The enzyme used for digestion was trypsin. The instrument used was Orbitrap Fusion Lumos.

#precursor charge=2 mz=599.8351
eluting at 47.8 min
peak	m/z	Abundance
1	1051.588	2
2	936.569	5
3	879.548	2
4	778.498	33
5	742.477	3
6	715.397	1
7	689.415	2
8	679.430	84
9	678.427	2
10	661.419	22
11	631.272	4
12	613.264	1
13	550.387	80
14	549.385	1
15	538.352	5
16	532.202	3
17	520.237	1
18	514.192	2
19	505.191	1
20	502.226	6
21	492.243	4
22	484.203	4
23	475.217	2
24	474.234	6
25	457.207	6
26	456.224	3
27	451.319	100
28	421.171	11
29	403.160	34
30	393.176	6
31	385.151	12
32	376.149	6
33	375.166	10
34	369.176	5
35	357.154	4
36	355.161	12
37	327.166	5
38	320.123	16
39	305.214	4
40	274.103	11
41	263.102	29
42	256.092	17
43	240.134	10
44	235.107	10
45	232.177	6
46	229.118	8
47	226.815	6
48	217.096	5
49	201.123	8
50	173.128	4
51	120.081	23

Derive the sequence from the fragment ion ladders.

The 2+ precursor ion, m/z 599.8351, has neutral mass 1197.656 Da.

Beginning at water plus a proton (19.018), read the y ions from the C-terminus:
y1 451.319: +432.301 = K(+304.21)
y2 550.387: +99.068 = V
y3 679.430: +129.043 = E
y4 778.498: +99.068 = V
y5 879.548: +101.050 = T
y6 936.569: +57.021 = G
y7 1051.588: +115.019 = D
Whole peptide (MH+) minus the last y ion: 147.07 = F

b-ion series, N-terminus onward, starting at 1.007 (a proton):
b2 263.102: +262.095 = a gap that may be D + F, or M + M (this step gives no order)
b3 320.123: +57.021 = G
b4 421.171: +101.048 = T
b5 520.237: +99.066 = V
The last b ion falls 660.42 short of MH+ minus water, which corresponds to an open gap

This spectrum was matched to FDGTVEVK[+304.2071], which has a computed mass of 1197.657 Da.

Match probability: 99%
Peak annotations:
- 451.32: y1
- 550.39: y2
- 679.43: y3
- 778.50: y4
- 879.55: y5
- 936.57: y6
- 1051.59: y7
- 263.10: b2
- 320.12: b3
- 421.17: b4
- 520.24: b5
- 661.42: y3-H2O
- 403.16: b4-H2O
- 502.23: b5-H2O
- 631.27: b6-H2O
- 235.11: a2
- 393.18: a4
- 492.24: a5
- 173.13: internal TV-CO
- 201.12: internal TV
- 229.12: internal VE
- 256.09: internal DGT-H2O
- 274.10: internal DGT
- 120.08: immonium F
- 305.21: cleaved tag